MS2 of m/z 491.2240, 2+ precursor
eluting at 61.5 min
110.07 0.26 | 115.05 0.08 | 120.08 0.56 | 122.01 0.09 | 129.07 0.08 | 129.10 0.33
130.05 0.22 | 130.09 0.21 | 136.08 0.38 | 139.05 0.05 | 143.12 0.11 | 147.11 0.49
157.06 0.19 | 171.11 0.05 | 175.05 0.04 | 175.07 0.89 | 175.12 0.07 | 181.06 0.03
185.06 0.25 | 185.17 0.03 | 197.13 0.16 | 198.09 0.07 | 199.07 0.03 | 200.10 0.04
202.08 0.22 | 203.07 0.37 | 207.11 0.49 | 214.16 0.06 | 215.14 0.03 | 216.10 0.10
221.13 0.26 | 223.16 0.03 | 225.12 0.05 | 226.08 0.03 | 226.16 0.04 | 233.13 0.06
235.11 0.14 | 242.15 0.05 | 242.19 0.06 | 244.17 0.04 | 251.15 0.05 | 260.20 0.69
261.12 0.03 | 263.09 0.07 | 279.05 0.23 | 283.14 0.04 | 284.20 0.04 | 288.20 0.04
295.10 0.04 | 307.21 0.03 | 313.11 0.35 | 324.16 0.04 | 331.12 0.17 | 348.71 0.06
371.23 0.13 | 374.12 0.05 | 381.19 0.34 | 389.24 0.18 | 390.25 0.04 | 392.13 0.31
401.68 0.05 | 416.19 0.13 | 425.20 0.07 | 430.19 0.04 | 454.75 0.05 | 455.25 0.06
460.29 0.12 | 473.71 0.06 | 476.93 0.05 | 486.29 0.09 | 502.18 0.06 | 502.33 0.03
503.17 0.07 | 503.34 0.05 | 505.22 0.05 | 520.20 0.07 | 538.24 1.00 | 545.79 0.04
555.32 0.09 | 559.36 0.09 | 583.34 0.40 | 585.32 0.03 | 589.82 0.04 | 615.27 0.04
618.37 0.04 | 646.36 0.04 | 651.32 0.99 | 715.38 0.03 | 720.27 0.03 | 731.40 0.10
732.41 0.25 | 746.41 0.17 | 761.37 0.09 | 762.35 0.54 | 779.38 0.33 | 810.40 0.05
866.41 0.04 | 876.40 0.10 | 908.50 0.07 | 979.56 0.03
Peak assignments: 147.11 [y1] | 260.20 [y2] | 389.24 [y3] | 538.24 [y4] | 651.32 [y5] | 779.38 [y6] | 866.41 [y7] | 203.07 [b2] | 331.12 [b3] | 129.10 [y1-H2O] | 130.09 [y1-NH3] | 242.19 [y2-H2O] | 371.23 [y3-H2O] | 761.37 [y6-H2O] | 762.35 [y6-NH3] | 381.19 [y6-H2O(2+)] | 425.20 [y7-NH3(2+)] | 185.06 [b2-H2O] | 313.11 [b3-H2O] | 175.07 [a2] | 198.09 [SQ-H2O internal] | 214.16 [QI-CO internal] | 216.10 [SQ internal] | 242.15 [QI internal] | 263.09 [IC(+45.99) internal] | 279.05 [C(+45.99)E internal] | 374.12 [IC(+45.99)E-H2O internal] | 392.13 [IC(+45.99)E internal] | 505.22 [IC(+45.99)EL internal]
Ranked matches:
* DSQIC(+45.99)ELK, 0.99
Modifications: methylthio (MMTS) blocking on C5
Theoretical neutral mass: 980.4307 Da
Error: +2.8 ppm
Intensity explained: 55%
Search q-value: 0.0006
Precursor neutral mass: 980.433 Da
Residues the ladder does not order: none

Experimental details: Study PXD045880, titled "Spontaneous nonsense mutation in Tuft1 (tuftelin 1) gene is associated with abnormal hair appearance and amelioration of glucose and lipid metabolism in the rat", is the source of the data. Source organism: Rattus norvegicus. Recorded for this sample: strain: BXH6 recombinant inbred; material: liver; genotype: wild type. The digest was prepared with trypsin. Acquisition details: instrument Orbitrap Exploris 480, fragmentation HCD.